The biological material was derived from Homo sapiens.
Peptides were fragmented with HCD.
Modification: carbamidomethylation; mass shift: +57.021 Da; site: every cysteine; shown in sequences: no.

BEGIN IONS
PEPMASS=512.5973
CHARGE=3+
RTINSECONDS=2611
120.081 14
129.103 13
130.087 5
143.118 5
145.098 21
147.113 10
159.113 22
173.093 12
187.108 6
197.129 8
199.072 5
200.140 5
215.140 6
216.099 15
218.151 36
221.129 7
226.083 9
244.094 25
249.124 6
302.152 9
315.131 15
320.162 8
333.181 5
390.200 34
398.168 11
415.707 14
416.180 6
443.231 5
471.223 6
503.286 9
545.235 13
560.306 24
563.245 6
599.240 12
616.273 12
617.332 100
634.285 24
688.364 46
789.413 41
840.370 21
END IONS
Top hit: NEATFAITAGGIGDAK [99%]
PTMs: none
Molecular formula: C66H106N18O24
Calculated mass: 1534.7627 Da
Mass error: +4.8 ppm
Intensity explained: 85%
Taxon: Homo sapiens
Peak assignments: 120.081 = Imm-F, 129.103 = y1-H2O, 130.087 = y1-NH3, 145.098 = internal AT-CO, 147.113 = y1, 173.093 = internal AT, 197.129 = internal IT-H2O, 200.140 = y2-H2O, 215.140 = internal IT, 216.099 = a2, 218.151 = y2, 221.129 = internal TF-CO, 226.083 = b2-H2O, 244.094 = b2, 249.124 = internal TF, 302.152 = internal ATF-H2O, 315.131 = b3, 320.162 = internal ATF, 333.181 = y3, 390.200 = y4, 398.168 = b4-H2O, 416.180 = b4, 503.286 = y5, 545.235 = b5-H2O, 560.306 = y6, 563.245 = b5, 616.273 = b6-H2O, 617.332 = y7, 634.285 = b6, 688.364 = y8, 789.413 = y9